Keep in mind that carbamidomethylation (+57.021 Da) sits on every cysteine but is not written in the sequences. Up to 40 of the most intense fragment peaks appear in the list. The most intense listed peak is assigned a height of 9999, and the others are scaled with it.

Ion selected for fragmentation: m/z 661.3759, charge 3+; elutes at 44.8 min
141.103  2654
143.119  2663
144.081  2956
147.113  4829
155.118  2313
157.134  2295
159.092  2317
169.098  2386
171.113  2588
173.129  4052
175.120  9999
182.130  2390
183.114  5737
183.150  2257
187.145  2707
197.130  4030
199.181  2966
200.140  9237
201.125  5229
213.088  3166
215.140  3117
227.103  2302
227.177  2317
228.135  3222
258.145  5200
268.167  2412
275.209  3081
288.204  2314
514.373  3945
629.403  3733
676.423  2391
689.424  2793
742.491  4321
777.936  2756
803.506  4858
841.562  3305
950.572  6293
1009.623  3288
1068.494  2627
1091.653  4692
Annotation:
- 147.11: y1
- 200.14: a2
- 228.14: b2
- 275.21: y2
- 689.42: y6
- 777.94: y14^2
Top candidate: QVVTPPGLQEMISDLVKK [90%]
Modifications: none | Elemental formula: C88H152N22O27S | Monoisotopic mass: 1981.0918 Da | Precursor mass error: +7.1 ppm | Source protein: Phosphoacetylglucosamine mutase (PGM3, A0A286XR47) | Organism: Cavia porcellus | Order not fixed by the main ion series: Q1-V2, V3-T4, P5-I12, S13-V16

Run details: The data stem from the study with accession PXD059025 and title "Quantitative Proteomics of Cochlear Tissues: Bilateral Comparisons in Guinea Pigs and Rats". The study covers Rattus norvegicus and Cavia porcellus. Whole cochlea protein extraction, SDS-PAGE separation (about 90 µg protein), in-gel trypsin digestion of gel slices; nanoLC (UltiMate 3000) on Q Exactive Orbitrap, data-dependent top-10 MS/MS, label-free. Sample conditions: run type: fraction series; material: cochlea (whole tissue); health: healthy; extract: SDS-PAGE in-gel trypsin digest; fraction: gel slice 4. Enzyme: trypsin. Spectra from Q Exactive, fragmentation method HCD.